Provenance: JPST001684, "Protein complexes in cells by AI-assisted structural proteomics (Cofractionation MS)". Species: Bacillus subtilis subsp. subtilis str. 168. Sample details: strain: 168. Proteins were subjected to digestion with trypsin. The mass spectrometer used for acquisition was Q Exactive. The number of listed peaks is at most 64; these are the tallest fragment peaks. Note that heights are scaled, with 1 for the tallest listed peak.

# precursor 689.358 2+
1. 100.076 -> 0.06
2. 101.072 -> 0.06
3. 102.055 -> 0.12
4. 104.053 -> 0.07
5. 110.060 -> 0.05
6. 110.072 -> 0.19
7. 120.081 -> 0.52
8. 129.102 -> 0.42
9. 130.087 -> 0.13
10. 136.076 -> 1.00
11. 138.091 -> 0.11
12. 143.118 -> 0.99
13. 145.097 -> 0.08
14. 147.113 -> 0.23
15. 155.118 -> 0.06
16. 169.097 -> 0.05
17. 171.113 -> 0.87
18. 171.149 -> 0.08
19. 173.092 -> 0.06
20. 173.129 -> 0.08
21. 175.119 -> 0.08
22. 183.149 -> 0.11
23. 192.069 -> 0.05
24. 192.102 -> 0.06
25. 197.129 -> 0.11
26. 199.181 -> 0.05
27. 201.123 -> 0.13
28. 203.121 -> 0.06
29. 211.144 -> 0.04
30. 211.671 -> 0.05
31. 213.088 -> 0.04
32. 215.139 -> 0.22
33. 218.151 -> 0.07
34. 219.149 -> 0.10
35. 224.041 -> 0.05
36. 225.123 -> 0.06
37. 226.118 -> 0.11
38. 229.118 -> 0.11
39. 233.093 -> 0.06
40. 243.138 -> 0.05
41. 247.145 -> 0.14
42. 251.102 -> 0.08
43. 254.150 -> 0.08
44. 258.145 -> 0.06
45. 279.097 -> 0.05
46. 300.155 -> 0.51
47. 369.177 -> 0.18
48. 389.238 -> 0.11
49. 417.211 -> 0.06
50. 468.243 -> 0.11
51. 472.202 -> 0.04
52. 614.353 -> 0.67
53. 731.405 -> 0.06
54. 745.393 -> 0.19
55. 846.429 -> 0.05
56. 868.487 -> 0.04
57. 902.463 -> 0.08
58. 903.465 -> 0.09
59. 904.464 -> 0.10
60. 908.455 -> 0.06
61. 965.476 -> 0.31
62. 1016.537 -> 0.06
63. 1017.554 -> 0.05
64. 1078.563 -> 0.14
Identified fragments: imm(Q) = 101.072, imm(E) = 102.055, imm(M) = 104.053, y1-H2O = 129.102, y1-NH3 = 130.087, imm(Y) = 136.076, a2 = 143.118, y1 = 147.113, b2 = 171.113, internal VE-CO = 201.123, internal PQ = 226.118, internal VE = 229.118, b3 = 300.155, internal PQE(me) = 369.177, y3 = 389.238, internal PQE(me)V = 468.243, y5 = 614.353, y6 = 745.393, y7 = 908.455, y8 = 965.476, y9 = 1078.563
Proposed peptides:
1) AVELGYMPQE(me)VK (0.85)
Chemical formula: C62H100N14O19S; Bond coverage: 8 of 11; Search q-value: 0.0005; Observed mass: 1376.701 Da; Order not shown by the fragments: A1-V2, P8-Q9, E10-V11